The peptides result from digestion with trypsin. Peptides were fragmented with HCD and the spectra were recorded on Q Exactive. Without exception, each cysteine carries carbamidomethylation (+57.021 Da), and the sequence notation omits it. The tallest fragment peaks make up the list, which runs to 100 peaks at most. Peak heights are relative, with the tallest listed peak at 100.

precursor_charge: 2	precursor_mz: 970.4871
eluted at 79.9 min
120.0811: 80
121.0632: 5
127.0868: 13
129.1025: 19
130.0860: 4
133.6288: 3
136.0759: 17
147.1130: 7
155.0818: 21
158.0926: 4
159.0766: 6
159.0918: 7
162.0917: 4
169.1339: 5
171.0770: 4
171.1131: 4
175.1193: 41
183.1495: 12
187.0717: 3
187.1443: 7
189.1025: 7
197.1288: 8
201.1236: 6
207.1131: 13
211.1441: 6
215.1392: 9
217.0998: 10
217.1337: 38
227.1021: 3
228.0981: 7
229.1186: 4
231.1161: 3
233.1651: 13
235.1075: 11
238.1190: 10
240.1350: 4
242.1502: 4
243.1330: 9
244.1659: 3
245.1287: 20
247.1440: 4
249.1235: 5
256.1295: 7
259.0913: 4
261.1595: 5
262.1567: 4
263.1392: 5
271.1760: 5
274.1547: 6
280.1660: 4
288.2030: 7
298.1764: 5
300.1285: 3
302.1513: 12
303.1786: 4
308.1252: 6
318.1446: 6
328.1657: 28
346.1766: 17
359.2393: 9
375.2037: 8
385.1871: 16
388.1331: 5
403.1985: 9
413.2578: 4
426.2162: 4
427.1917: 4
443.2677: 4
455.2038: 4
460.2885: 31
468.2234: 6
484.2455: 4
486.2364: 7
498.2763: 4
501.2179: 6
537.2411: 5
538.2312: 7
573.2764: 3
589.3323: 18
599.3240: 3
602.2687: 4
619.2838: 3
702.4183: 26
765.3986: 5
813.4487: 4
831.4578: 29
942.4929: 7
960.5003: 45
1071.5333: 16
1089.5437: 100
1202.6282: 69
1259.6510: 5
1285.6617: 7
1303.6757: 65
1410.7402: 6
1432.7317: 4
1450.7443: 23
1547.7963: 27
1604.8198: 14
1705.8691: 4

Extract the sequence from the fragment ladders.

Given a precursor m/z of 970.4871 and a charge of 2+, the neutral mass equals 1938.960 Da.

Reading the y ions from the C-terminus, with water plus a proton (19.018) as the start:
y1 175.1193: +156.1015 = R
y2 288.2030: +113.0837 = L/I
y3 359.2393: +71.0363 = A
y4 460.2885: +101.0492 = T
y5 589.3323: +129.0438 = E
y6 702.4183: +113.0860 = L/I
y7 831.4578: +129.0395 = E
y8 960.5003: +129.0425 = E
y9 1089.5437: +129.0434 = E
y10 1202.6282: +113.0845 = L/I
y11 1303.6757: +101.0475 = T
y12 1450.7443: +147.0686 = F
y13 1547.7963: +97.0520 = P
y14 1604.8198: +57.0235 = G
y15 1705.8691: +101.0493 = T
Gap between the last y ion and the whole peptide (MH+): 234.10 = possibly A + Y, or F + S, or H + P

Partial sequence: [234.10 Da]TGPFTLEEELETALR. I and L are not distinguished.

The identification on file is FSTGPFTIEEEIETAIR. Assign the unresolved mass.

FS weighs 234.100, for the gap of 234.10.
Calculated mass 1938.957 Da; observed 1938.960 Da.

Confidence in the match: near certain, 99%
Fragment matches: 175.12 [y1] | 288.20 [y2] | 359.24 [y3] | 460.29 [y4] | 589.33 [y5] | 702.42 [y6] | 831.46 [y7] | 960.50 [y8] | 1089.54 [y9] | 1202.63 [y10] | 1303.68 [y11] | 1450.74 [y12] | 1547.80 [y13] | 1604.82 [y14] | 1705.87 [y15] | 235.11 [b2] | 158.09 [y1-NH3] | 271.18 [y2-NH3] | 813.45 [y7-H2O] | 942.49 [y8-H2O] | 1071.53 [y9-H2O] | 1285.66 [y11-H2O] | 1432.73 [y12-H2O] | 765.40 [y13-H2O^2+] | 217.10 [b2-H2O] | 318.14 [b3-H2O] | 619.28 [b6-H2O] | 207.11 [a2] | 127.09 [int. GP-CO] | 155.08 [int. GP] | 159.08 [int. TG] | 187.14 [int. TI-CO] | 197.13 [int. TI-H2O] | 215.14 [int. TI] | 217.13 [int. PF-CO] | 238.12 [int. TGP-H2O] | 243.13 [int. IE] | 245.13 [int. PF] | 249.12 [int. FT] | 256.13 [int. TGP] | 259.09 [int. EE] | 302.15 [int. GPF] | 328.17 [int. PFT-H2O] | 346.18 [int. PFT] | 388.13 [int. EEE] | 403.20 [int. TGPF] | 501.22 [int. IEEE] | 120.08 [immonium F]